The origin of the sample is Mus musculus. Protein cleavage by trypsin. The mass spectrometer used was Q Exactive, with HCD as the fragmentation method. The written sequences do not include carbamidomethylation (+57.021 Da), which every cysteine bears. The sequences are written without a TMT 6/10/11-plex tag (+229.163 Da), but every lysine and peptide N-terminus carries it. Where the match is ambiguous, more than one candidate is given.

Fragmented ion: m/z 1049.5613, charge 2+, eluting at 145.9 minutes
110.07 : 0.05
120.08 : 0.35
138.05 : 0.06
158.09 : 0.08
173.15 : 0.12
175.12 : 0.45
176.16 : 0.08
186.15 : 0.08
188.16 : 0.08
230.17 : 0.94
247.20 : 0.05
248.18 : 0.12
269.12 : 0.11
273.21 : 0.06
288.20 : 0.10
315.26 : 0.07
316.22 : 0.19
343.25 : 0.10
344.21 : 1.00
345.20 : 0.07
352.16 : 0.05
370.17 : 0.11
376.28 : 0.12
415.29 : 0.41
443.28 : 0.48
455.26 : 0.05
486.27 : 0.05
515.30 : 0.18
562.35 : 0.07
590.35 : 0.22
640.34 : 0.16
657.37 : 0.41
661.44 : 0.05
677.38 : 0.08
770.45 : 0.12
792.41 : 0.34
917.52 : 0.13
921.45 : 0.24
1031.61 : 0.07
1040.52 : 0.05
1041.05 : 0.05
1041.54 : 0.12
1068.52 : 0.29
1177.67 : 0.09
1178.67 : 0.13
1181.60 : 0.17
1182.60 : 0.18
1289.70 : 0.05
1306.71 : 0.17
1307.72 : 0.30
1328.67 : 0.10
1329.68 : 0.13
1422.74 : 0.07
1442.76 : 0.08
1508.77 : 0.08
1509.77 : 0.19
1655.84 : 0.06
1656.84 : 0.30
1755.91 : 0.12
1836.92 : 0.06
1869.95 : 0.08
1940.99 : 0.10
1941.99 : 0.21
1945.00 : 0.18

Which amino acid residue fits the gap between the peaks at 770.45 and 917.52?
The match is phenylalanine (F): gap 147.07, residue mass 147.07.

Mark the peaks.
120.08 is immonium F | 158.09 is y1-NH3 | 175.12 is y1 | 230.17 is cleaved tag | 269.12 is internal-PGN | 288.20 is y2 | 316.22 is a1 | 344.21 is b1 | 370.17 is internal-PGNT | 415.29 is a2 | 443.28 is b2 | 486.27 is y4-NH3 | 562.35 is a3 | 590.35 is b3 | 640.34 is y6-NH3 | 657.37 is y6 | 677.38 is b4 | 770.45 is y7 | 792.41 is b5 | 917.52 is y8 | 921.45 is b6 | 1040.52 is a7 | 1041.05 is precursor-NH3^2+ | 1068.52 is b7 | 1177.67 is y10 | 1181.60 is b8 | 1182.60 is b8 isotope | 1306.71 is y11 | 1328.67 is b9 | 1329.68 is b9 isotope | 1508.77 is y13 | 1655.84 is y14

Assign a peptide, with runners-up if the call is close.
NVFSDEFIFLPGNTLR
How sure: confident, 99%

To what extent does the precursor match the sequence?
The error is -0.8 ppm, given a calculated m/z of 1049.5622.

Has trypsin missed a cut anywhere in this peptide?
None were missed.